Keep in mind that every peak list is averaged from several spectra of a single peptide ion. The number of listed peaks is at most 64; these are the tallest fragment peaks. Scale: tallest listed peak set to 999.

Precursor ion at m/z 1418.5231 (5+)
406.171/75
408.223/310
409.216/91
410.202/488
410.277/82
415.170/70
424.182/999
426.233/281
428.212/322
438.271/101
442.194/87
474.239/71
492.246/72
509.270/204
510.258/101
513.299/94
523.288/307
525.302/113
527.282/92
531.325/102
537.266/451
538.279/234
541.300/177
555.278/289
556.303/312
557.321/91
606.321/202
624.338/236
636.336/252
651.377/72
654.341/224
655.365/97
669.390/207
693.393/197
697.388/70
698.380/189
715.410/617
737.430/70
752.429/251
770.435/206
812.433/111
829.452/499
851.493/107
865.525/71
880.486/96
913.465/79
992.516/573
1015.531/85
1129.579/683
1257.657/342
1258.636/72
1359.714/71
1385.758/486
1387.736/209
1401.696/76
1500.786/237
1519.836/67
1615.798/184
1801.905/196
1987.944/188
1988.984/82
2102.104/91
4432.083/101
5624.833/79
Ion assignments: y4 = 531.33, y6 = 715.41, y7 = 829.45, y8 = 992.52, y9 = 1129.58, y10 = 1257.66, y11 = 1385.76, y11(2+) = 693.39, y12 = 1500.79, y13 = 1615.80, y14 = 1801.91, y15 = 1987.94, b5 = 442.19, b6 = 555.28, b7 = 654.34, y6-18 = 697.39, y6-17 = 698.38, y7-17 = 812.43, b5-18 = 424.18, b6-18 = 537.27, b7-18 = 636.34, b15-17 = 1519.84, a6 = 527.28, int. HYN = 415.17, int. PTQT = 428.21, int. GWIR = 513.30, int. PTQTL = 541.30, int. KKHY = 557.32, b6-18 M+1 = 538.28
Leading candidate: ESGPALVKPTQTLTLTC[Carbamidomethyl]TFSGFSLSTAGMSVGWIRQPPGKALEWLADIWWDDKKHYNPSLKDR, probability 0.60

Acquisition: Tandem mass spectra were obtained by HCD.